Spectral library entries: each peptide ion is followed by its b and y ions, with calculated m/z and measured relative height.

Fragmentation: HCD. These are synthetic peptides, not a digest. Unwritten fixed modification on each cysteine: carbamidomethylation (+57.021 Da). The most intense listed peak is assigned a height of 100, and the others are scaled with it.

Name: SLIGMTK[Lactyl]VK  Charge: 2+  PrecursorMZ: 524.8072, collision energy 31
147.113 11 y1
201.123 80 b2
246.181 8 y2
274.176 1 y4^2+
314.207 4 b3
339.696 1 y5^2+
371.229 10 b4
402.220 1 b7^2+
424.749 10 y7^2+
446.297 9 y3
547.345 22 y4
603.317 3 b6
678.385 17 y5
735.407 100 y6
848.491 55 y7
902.502 1 b8
961.575 1 y8

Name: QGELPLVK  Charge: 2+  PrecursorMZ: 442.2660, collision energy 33
147.113 44 y1
186.087 3 b2
228.663 7 y4^2+
246.181 47 y2
285.205 1 y5^2+
315.130 4 b3
359.265 12 y3
428.214 2 b4
456.318 100 y4
525.267 2 b5
569.402 16 y5
698.445 5 y6
755.466 9 y7

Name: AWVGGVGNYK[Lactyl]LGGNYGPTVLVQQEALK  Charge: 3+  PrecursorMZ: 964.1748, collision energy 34
147.113 84 y1
258.124 96 b2
260.197 51 y2
331.234 35 y3
588.335 26 y5
716.394 48 y6
815.462 71 y7
928.546 100 y8
1038.531 39 b20^2+
1217.631 39 b11
1225.715 54 y11
1282.737 48 y12

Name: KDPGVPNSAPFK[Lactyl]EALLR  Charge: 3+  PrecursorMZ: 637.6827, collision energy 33
175.119 10 y1
244.129 10 b2
249.140 1 b5^2+
288.203 5 y2
297.666 2 b6^2+
341.182 3 b3
354.687 1 b7^2+
398.203 8 b4
401.245 1 y6^2+
401.287 5 y3
433.722 1 b9^2+
472.324 12 y4
474.779 2 y7^2+
497.272 50 b5
523.306 37 y8^2+
558.824 2 y9^2+
594.325 1 b6
601.367 23 y5
707.888 3 y12^2+
708.367 8 b7
795.400 10 b8
801.483 24 y6
866.437 13 b9
948.551 22 y7
1045.604 100 y8
1110.558 1 b11
1116.641 3 y9
1203.673 4 y10
1317.716 1 y11
1414.769 1 y12

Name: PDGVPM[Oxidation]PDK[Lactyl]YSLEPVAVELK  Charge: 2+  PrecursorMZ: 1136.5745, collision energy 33
147.113 35 y1
213.087 42 b2
260.197 42 y2
270.108 100 b3
369.177 47 b4
389.239 28 y3
488.308 20 y4
559.345 37 y5
613.265 10 b6
724.406 9 y12^2+
755.466 99 y7
830.446 31 y14^2+
884.509 30 y8
952.490 30 y16^2+
997.593 13 y9
1084.625 48 y10
1247.688 35 y11
1447.804 18 y12
1517.683 13 b13
1659.884 49 y14
1903.972 14 y16

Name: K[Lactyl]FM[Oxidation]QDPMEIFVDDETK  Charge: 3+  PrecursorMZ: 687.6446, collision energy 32
147.113 28 y1
248.160 68 y2
304.132 9 y5^2+
348.192 71 b2
353.666 7 y6^2+
369.660 28 b5^2+
418.186 98 b6^2+
483.707 15 b7^2+
492.230 24 y4
607.257 45 y5
706.325 66 y6
738.313 53 b5
835.365 19 b6
853.394 100 y7
966.478 55 y8
1095.448 41 b8
1095.520 28 y9
1208.533 8 b9

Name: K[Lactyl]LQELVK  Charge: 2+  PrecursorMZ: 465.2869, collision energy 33
147.113 90 y1
246.181 44 y2
314.207 36 b2
359.265 27 y3
442.266 24 b3
488.308 39 y4
571.309 43 b4
616.366 100 y5
684.393 10 b5
729.451 92 y6

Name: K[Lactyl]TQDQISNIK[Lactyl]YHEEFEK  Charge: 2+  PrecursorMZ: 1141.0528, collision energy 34
147.113 27 y1
276.155 19 y2
302.171 43 b2
423.224 38 y3
430.230 41 b3
545.257 40 b4
552.266 21 y4
673.315 25 b5
681.309 41 y5
786.399 19 b6
818.368 93 y6
981.431 88 y7
1181.547 76 y8
1294.631 39 y9
1408.674 42 y10
1495.706 100 y11
1608.790 17 y12
1851.876 18 y14

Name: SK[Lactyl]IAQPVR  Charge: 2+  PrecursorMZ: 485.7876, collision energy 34
175.119 25 y1
274.187 1 y2
288.155 42 b2
371.240 23 y3
401.239 18 b3
442.272 1 y7^2+
472.277 2 b4
499.299 11 y4
570.336 58 y5
600.335 1 b5
683.420 100 y6
883.536 1 y7

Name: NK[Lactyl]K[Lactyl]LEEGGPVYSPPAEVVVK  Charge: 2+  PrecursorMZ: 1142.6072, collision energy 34
147.113 13 y1
246.181 8 y2
315.166 48 b2
444.318 14 y4
515.282 80 b3
594.337 6 y11^2+
628.366 10 b4
838.503 100 y8
925.535 28 y9
1088.599 12 y10
1284.720 21 y12
1341.741 9 y13
1398.763 19 y14
1527.805 11 y15
1769.932 8 y17

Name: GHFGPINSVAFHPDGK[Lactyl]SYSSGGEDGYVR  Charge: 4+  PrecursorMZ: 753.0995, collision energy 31
175.119 50 y1
195.088 75 b2
219.129 1 y3^2+
274.187 23 y2
305.153 3 y5^2+
305.161 3 b6^2+
342.156 30 b3
398.185 9 y7^2+
399.178 17 b4
405.698 2 b8^2+
426.696 7 y8^2+
437.251 4 y3
494.272 51 y4
513.728 9 y10^2+
609.299 68 y5
632.815 4 b12^2+
690.994 6 b19^3+
734.003 5 y20^3+
738.342 15 y6
767.365 8 b15^2+
795.363 28 y7
810.389 8 b8
839.375 19 b24^3+
852.385 100 y8
858.382 5 b25^3+
867.423 20 b16^2+
909.458 3 b9
910.939 61 b17^2+
939.417 50 y9
980.495 8 b10
992.471 14 b18^2+
1026.449 45 y10
1035.987 3 b19^2+
1079.503 4 b20^2+
1127.563 2 b11
1264.622 13 b12
1361.675 7 b13
1368.602 4 b26^2+

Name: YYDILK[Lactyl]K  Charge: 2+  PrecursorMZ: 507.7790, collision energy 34
147.113 12 y1
327.134 12 b2
347.229 97 y2
426.247 2 y6^2+
442.161 20 b3
460.313 52 y3
555.245 1 b4
573.397 32 y4
688.424 100 y5
851.487 44 y6

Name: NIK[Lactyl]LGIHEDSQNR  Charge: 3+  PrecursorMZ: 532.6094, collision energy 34
175.119 13 y1
228.134 14 b2
289.162 4 y2
417.220 4 y3
428.250 15 b3
443.194 99 y7^2+
499.736 10 y8^2+
504.252 47 y4
528.247 43 y9^2+
584.789 59 y10^2+
598.356 1 b5
619.279 38 y5
654.333 1 b11^2+
684.847 100 y11^2+
741.389 5 y12^2+
748.322 73 y6
885.381 81 y7
998.465 12 y8
1055.486 49 y9
1168.571 11 y10